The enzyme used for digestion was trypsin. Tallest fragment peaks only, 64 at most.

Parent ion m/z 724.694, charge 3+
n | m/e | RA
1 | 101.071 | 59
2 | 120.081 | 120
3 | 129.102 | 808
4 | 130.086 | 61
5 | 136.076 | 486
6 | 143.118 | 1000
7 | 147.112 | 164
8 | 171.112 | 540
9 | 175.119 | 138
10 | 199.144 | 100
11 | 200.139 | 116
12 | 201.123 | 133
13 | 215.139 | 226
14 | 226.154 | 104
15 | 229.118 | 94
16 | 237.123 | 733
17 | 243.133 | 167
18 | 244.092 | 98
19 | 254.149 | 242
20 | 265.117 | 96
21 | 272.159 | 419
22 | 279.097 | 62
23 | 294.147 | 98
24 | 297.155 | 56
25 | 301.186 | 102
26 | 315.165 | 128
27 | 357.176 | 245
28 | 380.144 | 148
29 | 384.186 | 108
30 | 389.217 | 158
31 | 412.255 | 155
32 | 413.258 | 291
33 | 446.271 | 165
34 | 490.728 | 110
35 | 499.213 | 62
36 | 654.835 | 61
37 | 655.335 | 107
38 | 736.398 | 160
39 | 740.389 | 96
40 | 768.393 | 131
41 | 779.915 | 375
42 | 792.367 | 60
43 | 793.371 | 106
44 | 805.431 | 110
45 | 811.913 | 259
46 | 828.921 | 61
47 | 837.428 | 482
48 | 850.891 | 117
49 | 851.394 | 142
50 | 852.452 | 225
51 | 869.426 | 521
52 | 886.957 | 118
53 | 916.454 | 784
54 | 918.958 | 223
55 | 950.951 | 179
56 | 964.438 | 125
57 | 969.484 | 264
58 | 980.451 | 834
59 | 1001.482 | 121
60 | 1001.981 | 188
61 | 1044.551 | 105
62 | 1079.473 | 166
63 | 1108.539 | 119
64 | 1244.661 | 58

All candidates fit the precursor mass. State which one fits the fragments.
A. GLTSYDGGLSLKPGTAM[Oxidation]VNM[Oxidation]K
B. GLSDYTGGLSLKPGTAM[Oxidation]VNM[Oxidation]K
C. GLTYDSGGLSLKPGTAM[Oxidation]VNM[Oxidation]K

Select C (GLTYDSGGLSLKPGTAM[Oxidation]VNM[Oxidation]K).

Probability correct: 0.99
Peak assignments: 147.112 = y1, 294.147 = y2, 980.451 = y9, 490.728 = y9^2, 1108.539 = y10, 654.835 = y12^2, 768.393 = y15^2, 811.913 = y16^2, 869.426 = y17^2, 950.951 = y18^2, 1001.482 = y19^2, 171.112 = b2, 272.159 = b3, 129.102 = y1-18, 130.086 = y1-17, 916.454 = y9-64, 1044.551 = y10-64, 1244.661 = y12-64, 736.398 = y15-64^2, 779.915 = y16-64^2, 837.428 = y17-64^2, 918.958 = y18-64^2, 969.484 = y19-64^2, 254.149 = b3-18, 143.118 = a2, 315.165 = int. SGGL, 380.144 = int. TYD, 136.076 = imm. Y, 1001.981 = y19^2 iso1